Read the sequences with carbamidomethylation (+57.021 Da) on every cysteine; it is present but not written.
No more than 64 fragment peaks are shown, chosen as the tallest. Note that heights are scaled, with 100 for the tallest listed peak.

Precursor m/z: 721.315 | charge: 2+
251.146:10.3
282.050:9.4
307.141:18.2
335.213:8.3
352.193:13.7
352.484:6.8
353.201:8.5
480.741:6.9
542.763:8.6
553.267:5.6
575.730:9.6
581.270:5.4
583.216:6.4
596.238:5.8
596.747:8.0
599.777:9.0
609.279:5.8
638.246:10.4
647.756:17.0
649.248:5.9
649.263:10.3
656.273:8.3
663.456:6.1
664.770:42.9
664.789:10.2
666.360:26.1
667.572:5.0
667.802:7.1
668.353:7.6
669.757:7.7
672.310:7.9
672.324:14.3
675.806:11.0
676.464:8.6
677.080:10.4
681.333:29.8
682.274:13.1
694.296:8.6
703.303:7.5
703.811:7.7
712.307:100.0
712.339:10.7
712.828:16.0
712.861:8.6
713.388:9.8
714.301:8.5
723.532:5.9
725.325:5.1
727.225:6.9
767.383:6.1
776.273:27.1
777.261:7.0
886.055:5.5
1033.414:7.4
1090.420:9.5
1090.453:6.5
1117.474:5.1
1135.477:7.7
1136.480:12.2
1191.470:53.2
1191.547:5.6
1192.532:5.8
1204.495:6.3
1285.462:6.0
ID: IHTGEKPY[Phospho]ECK, likely, 75%; LHTGEKPY[Phospho]ECK, unlikely, 25%
Measured neutral mass: 1440.615 Da
Explained peaks under the best match: 251.15 b2, 307.14 y2, 352.19 b3, 596.24 y9++, 664.77 y10++, 666.36 b6, 672.32 precursor-H3PO4++, 712.31 precursor-H2O++, 776.27 y5, 1033.41 y7, 1090.42 y8, 1117.47 b9-H2O, 1135.48 b9, 1191.47 y9

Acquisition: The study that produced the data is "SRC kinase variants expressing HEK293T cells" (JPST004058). Sample organism: Homo sapiens. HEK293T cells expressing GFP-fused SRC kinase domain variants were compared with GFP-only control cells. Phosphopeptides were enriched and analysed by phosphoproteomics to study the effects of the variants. Conditions of this sample: strain: HEK293T; material: cell lysate; extract: TiO2 phosphopeptide enrichment. Digestion enzyme: trypsin.